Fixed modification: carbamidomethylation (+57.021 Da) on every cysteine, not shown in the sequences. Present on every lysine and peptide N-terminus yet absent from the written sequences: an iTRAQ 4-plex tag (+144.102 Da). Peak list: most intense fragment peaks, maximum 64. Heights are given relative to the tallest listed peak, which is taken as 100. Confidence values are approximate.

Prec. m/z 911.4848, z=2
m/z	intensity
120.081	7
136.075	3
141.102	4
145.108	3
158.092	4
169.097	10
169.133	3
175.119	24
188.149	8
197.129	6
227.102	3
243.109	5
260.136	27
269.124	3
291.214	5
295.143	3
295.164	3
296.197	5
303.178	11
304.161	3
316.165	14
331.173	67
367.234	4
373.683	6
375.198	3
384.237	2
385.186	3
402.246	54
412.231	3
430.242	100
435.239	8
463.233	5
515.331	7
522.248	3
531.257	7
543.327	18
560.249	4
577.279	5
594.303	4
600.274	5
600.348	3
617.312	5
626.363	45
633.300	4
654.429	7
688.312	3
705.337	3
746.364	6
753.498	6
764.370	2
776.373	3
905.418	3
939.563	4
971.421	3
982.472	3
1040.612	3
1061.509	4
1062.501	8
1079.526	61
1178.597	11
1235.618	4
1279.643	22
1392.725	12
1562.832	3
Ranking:
#1 DAVITVPAFFNQAER, 0.99
Modifications: only the fixed ones | Elemental formula: C80[13C]3H128N21[15N]O24 | Backbone bonds with an ion: 11 of 14 | Species: Mus musculus | Residues the ladder does not order: A8-F9, F10-Q12
Explained peaks: 120.081 -> F immonium; 141.102 -> internal PA-CO; 145.108 -> whole tag; 158.092 -> y1-NH3; 169.097 -> internal PA; 169.133 -> internal VP-CO; 175.119 -> y1; 197.129 -> internal VP; 243.109 -> internal NQ; 260.136 -> b1; 295.143 -> internal FF; 303.178 -> a2; 304.161 -> y2; 316.165 -> internal PAF; 331.173 -> b2; 375.198 -> y3; 402.246 -> a3; 412.231 -> b3-H2O; 430.242 -> b3; 463.233 -> internal PAFF; 515.331 -> a4; 531.257 -> y9-H2O^2+; 543.327 -> b4; 577.279 -> internal PAFFN; 600.274 -> y5-NH3; 626.363 -> b5-H2O; 705.337 -> internal PAFFNQ; 746.364 -> y6-H2O; 764.370 -> y6; 982.472 -> y8; 1061.509 -> y9-H2O; 1062.501 -> y9-NH3; 1079.526 -> y9; 1178.597 -> y10; 1279.643 -> y11; 1392.725 -> y12; 1562.832 -> y14

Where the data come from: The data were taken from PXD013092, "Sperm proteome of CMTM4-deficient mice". The sample material stems from Mus musculus. The sample: material: sperm; itraq mix: Cmtm4 knockout and wild type. Digestion: trypsin. Instrument used: Q Exactive.